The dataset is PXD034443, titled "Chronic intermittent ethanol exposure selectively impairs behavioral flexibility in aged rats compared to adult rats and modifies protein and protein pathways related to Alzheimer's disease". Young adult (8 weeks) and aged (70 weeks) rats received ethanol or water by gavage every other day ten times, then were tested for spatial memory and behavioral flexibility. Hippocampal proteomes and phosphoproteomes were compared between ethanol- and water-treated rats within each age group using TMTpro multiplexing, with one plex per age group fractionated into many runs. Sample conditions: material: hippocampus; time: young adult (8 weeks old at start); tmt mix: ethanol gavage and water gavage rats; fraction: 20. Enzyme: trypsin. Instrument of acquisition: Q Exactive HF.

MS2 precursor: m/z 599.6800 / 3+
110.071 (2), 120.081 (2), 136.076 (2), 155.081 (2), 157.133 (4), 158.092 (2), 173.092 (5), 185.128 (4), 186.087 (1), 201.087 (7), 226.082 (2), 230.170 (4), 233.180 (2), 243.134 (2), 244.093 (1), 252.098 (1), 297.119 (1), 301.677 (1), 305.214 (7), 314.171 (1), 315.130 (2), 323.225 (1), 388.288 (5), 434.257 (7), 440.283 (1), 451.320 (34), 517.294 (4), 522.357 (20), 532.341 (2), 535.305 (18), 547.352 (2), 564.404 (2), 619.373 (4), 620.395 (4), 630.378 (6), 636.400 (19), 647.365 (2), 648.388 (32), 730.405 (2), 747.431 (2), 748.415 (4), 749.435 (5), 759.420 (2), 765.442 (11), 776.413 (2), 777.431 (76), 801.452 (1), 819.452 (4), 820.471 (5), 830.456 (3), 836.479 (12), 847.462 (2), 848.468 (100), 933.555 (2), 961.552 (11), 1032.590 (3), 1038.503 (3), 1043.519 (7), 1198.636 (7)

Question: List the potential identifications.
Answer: [+304.2071]-ETLEAIAENAK[+304.2071] - firm, 99%

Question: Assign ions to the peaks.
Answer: int AI-CO at 157.133; int NA-CO at 158.092; int EA-CO at 173.092; int AI at 185.128; int NA at 186.087; int EA at 201.087; int EN-H2O at 226.082; int LE at 243.134; int EN at 244.093; int AEN-H2O at 297.119; tag ion at 305.214; int LEA at 314.171; int AEN at 315.130; b1 at 434.257; y1 at 451.320; b2-H2O at 517.294; y2 at 522.357; b2 at 535.305; y3-NH3 at 619.373; a3 at 620.395; b3-H2O at 630.378; y3 at 636.400; b3 at 648.388; y4-H2O at 747.431; y4-NH3 at 748.415; a4 at 749.435; b4-H2O at 759.420; y4 at 765.442; b4 at 777.431; y5-NH3 at 819.452; a5 at 820.471; b5-H2O at 830.456; y5 at 836.479; b5 at 848.468; a6 at 933.555; b6 at 961.552; b7 at 1032.590